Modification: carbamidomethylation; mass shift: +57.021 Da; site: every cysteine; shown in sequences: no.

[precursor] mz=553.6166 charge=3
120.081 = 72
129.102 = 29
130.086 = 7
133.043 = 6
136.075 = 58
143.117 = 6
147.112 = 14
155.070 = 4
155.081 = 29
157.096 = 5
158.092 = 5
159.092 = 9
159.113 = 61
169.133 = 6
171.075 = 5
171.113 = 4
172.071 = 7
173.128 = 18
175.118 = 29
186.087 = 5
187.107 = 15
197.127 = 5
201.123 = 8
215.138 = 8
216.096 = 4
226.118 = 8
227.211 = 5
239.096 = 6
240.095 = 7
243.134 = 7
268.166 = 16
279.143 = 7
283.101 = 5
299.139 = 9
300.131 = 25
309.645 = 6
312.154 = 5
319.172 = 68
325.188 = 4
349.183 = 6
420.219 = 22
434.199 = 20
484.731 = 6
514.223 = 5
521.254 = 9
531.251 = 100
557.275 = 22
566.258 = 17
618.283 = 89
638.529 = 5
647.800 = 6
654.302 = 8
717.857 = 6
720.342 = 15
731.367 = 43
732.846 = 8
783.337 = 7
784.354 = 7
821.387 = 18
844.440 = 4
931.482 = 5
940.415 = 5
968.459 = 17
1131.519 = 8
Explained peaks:
- 175.118: y1 +R
- 319.172: y3 +GS
- 434.199: y4 +D
- 531.251: y5 +P
- 618.283: y6 +S
- 309.645: y6^2
- 731.367: y7 +I
- 931.482: y9 +SL
- 187.107: b2 +SV
- 158.092: y1-17
- 514.223: y5-17
- 159.113: a2
- 172.071: int(NG)
- 173.128: int(SL-28)
- 186.087: int(GQ)
- 201.123: int(SL)
- 215.138: int(IE-28)
- 243.134: int(IE)
- 300.131: int(NGQ)
Candidate: SVNGQIESLISPDGSR [very high, 99%]
Modified residues: none | Bond coverage: 8 of 15 | Taxon: Homo sapiens

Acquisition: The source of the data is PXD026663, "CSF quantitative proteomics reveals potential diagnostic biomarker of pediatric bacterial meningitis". In terms of species, the sample is from Homo sapiens. Sample conditions: material: cerebrospinal fluid. Protease: trypsin. Which instrument? Q Exactive. The peak lists were processed by MaxQuant, which moves fragments of known charge to their 1+ m/z.